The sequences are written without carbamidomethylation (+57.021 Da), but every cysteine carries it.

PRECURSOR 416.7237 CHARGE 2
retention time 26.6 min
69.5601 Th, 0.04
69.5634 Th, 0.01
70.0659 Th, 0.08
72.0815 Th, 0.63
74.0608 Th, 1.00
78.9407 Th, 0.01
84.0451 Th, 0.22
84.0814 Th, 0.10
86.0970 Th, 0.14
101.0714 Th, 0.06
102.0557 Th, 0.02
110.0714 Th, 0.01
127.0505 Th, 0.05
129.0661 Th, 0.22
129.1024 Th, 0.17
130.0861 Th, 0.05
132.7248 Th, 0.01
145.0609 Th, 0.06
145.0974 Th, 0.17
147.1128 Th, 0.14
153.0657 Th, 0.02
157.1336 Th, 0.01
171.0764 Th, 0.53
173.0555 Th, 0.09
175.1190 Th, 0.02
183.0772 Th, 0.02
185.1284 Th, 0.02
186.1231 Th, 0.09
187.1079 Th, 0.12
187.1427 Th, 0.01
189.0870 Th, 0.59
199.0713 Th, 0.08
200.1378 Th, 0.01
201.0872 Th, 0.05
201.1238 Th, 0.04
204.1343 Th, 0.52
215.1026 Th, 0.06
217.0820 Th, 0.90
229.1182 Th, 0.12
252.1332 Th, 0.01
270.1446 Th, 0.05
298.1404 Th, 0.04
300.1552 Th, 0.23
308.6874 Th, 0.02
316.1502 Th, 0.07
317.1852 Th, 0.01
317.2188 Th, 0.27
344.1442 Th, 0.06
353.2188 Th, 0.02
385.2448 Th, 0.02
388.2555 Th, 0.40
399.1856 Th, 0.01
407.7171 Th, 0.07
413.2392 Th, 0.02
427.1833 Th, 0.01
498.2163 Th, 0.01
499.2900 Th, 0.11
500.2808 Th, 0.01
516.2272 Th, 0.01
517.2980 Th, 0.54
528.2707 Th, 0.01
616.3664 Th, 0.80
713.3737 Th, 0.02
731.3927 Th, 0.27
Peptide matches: no confident match
Precursor neutral mass: 831.433 Da

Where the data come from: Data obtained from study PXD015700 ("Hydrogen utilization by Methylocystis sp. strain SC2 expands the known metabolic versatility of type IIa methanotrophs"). Taxonomy: Methylocystis hydrogenophila. The proteins were cleaved with trypsin. Spectra were acquired on Q Exactive.